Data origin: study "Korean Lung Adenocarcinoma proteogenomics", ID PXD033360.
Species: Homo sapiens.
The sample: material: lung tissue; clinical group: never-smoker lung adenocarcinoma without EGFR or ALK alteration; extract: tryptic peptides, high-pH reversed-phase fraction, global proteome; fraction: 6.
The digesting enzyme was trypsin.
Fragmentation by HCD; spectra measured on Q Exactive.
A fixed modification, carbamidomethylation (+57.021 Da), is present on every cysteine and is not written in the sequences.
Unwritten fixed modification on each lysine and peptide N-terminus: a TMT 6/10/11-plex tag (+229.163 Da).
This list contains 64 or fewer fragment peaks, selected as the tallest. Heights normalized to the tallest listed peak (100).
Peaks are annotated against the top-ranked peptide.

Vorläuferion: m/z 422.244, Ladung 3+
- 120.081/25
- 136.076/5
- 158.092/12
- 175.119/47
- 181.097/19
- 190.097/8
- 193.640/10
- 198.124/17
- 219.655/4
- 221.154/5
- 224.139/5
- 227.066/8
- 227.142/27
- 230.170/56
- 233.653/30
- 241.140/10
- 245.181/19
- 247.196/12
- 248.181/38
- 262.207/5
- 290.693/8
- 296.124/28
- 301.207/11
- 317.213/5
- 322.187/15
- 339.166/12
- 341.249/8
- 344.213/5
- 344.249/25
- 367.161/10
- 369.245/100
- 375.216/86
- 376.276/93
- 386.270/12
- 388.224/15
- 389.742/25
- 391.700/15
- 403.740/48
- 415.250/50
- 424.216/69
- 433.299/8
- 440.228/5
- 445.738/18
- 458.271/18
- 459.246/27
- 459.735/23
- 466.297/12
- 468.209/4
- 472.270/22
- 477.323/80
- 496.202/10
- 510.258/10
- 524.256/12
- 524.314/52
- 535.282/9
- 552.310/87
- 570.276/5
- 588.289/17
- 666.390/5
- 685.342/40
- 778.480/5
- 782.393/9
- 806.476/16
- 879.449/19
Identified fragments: 175.119 y1 +R, 322.187 y2 +F, 459.246 y3 +H, 588.289 y4 +E, 685.342 y5 +P, 782.393 y6 +P, 391.700 y6^2+, 879.449 y7 +P, 440.228 y7^2+, 386.270 b1 +R, 193.640 b1^2+, 290.693 b3^2+ +PP, 806.476 b5 +PE, 403.740 b5^2+, 472.270 b6^2+ +H, 158.092 y1-NH3, 570.276 y4-H2O, 466.297 b2-NH3, 233.653 b2-NH3^2+, 778.480 a5, 120.081 imm(F), 230.170 cleaved tag
Sequences that fit:
- RPPPEHFR - high
Monoisotopic mass: 1263.7039 Da
Share of listed intensity explained: 30%
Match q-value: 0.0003
Precursor neutral mass: 1263.710 Da